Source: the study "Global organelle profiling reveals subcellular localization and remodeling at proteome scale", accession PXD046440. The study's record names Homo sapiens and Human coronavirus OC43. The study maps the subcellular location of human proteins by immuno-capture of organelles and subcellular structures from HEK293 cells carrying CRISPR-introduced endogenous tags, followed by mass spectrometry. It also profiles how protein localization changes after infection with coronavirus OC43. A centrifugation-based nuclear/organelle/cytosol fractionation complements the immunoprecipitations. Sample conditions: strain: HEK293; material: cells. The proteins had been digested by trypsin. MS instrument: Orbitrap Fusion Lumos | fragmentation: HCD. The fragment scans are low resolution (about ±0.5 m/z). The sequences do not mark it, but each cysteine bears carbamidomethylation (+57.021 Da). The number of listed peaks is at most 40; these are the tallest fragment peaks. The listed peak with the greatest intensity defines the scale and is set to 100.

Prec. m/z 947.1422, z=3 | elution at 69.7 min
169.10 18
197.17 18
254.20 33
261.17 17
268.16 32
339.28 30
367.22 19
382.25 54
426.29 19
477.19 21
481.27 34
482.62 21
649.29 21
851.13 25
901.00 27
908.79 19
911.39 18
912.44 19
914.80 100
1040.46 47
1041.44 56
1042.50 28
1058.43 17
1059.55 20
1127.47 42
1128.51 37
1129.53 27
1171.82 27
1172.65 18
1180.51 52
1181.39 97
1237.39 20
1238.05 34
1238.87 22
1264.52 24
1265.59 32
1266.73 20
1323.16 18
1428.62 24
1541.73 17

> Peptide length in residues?
A total of 25 residues.

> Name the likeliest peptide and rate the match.
VPGINPSFVFLQLYHSPFFGDESNK (almost certain)

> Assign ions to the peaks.
261.17 → y2
477.19 → y4
649.29 → y6
1040.46 → y9
1127.47 → y10
1264.52 → y11
1180.51 → y20^2
1237.39 → y21^2
197.17 → b2
254.20 → b3
367.22 → b4
481.27 → b5
911.39 → b9
1058.43 → b10
1041.44 → b10-NH3
169.10 → a2
339.28 → a4
1171.82 → b11 or y20-NH3^2
1238.05 → b22-NH3^2 or b22-H2O^2
1042.50 → b10-NH3 iso1
1128.51 → y10 iso1

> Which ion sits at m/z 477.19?
The peak at m/z 477.19 belongs to y4, i.e. the last 4 residues (ESNK), charge 1+.